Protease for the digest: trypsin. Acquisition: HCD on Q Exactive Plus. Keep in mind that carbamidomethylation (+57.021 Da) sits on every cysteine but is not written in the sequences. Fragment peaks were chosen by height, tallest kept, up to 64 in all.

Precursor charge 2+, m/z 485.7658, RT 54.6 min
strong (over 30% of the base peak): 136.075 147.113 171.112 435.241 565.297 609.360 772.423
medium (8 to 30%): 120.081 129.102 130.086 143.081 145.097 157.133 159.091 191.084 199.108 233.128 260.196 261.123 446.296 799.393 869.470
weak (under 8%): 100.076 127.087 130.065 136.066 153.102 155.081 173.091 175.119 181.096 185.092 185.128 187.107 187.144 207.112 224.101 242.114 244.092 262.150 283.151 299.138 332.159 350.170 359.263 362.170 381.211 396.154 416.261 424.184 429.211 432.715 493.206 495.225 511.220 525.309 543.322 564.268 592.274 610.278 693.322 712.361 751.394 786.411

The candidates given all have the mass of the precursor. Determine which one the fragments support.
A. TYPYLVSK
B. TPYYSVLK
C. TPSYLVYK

B, i.e. TPYYSVLK. Ion types: b and y; matched: 6 for A, 10 for B and 5 for C.

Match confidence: very high
Peak identities:
435.24  y7++
772.42  y6+
609.36  y5+
171.11  a2+
147.11  y1+
136.08  Y immonium
233.13  internal PY-CO
129.10  y1-H2O+
130.09  y1-NH3+
869.47  y7+
260.20  y2+
199.11  b2+
446.30  y4+
261.12  internal PY
424.18  internal PYY
693.32  b6-H2O+
332.16  internal YSV-H2O
362.17  b3+
181.10  b2-H2O+
187.11  internal SV
511.22  internal PYYS
350.17  internal YSV
359.26  y3+